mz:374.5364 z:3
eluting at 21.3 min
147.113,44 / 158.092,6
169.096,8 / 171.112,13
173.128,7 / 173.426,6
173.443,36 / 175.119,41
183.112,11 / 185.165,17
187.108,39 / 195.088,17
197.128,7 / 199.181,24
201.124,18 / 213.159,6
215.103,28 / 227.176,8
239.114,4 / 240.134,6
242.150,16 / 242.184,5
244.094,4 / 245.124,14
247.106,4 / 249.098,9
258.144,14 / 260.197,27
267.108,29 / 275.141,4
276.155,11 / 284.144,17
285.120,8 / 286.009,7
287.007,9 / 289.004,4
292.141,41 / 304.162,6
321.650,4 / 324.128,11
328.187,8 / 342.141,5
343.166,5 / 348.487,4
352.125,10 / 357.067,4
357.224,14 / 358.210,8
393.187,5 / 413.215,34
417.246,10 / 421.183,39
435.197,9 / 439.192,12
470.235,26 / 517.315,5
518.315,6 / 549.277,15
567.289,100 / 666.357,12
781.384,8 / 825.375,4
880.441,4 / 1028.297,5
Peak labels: y1 +K (147.113), y2 +E (276.155), y3 +H (413.215), y4 +G (470.235), y5 +P (567.289), y5^2+ (284.144), y6 +V (666.357), y7 +D (781.384), b3 +AGI (242.150), y2-H2O (258.144), y5-H2O (549.277), y5-H2O^2+ (275.141), internal PGH (292.141), internal GHE (324.128), internal IVD (328.187), internal PGHE (421.183)
Top candidate: AGIVDVPGHEK
Probability correct: 99%
Formula: C49H80N14O16
Theoretical neutral mass: 1120.5877 Da
Error: -0.3 ppm
Cleavages seen: 8 of 10
Source protein: Selenocysteine-specific elongation factor (selB, Q182I0)
Organism: Clostridioides difficile
Measured neutral mass: 1120.587 Da
Order taken from the database: A1-I3

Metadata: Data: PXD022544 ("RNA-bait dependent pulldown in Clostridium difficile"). The sample was taken from Clostridioides difficile 630. Recorded for this sample: strain: 630; material: cell lysate; extract: RNA-bait pull-down eluate (streptavidin beads). Digest: trypsin. Fragment spectra were generated by HCD and measured on Orbitrap Fusion.